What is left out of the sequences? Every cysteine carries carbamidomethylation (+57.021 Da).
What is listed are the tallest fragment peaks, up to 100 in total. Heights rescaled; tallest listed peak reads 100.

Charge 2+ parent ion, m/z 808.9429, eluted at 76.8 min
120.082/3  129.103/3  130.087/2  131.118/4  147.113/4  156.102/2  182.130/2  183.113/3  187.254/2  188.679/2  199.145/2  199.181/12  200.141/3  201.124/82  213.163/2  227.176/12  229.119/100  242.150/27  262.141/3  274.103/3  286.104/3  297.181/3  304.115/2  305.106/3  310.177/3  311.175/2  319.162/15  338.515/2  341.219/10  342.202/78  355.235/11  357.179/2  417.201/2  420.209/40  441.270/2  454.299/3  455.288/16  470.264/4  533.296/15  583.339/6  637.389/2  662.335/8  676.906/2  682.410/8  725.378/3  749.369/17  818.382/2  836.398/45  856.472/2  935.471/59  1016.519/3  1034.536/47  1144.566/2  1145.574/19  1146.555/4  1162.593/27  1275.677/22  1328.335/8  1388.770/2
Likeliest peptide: DIILQVVSSEITGDK
Confidence: 99%
Formula: C70H121N17O26
Calculated mass: 1615.8669 Da
Precursor mass error: +2.7 ppm
Intensity explained: 91%
From protein: Ribosomal protein L5 homologue (smu4331, Q2WEJ8)
Protein positions: 3-17
Observed mass: 1615.871 Da
Peak identities: y(1)-H2O 129.103, y(1)-NH3 130.087, y(1) 147.113, internal VV 199.145, internal II-CO 199.181, a(2) 201.124, internal II 227.176, b(2) 229.119, internal LQ 242.150, y(2) 262.141, internal TGD 274.103, internal SSE-H2O 286.104, internal SSE 304.115, y(3) 319.162, internal LQV 341.219, b(3) 342.202, internal ILQ 355.235, internal SSEI 417.201, y(4) 420.209, internal ILQV 454.299, b(4) 455.288, y(5) 533.296, b(5) 583.339, y(6) 662.335, b(6) 682.410, y(7) 749.369, y(8)-H2O 818.382, y(8) 836.398, y(9) 935.471, y(10)-H2O 1016.519, y(10) 1034.536, y(11)-NH3 1145.574, y(11) 1162.593, y(12) 1275.677, y(13) 1388.770

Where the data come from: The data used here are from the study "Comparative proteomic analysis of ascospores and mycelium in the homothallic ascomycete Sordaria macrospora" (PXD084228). Taxonomy: Sordaria macrospora. The study compares the proteomes of wild-type Sordaria macrospora sexual spores (ascospores) and vegetative mycelium to understand spore stress resistance. Three biological replicates per stage were analysed by label-free quantitative LC-MS after gel fractionation of each sample. Sample details: genotype: wild type; medium: SWG medium. The peptides come from proteins digested with trypsin. Tandem mass spectra were obtained on Q Exactive HF by means of HCD fragmentation.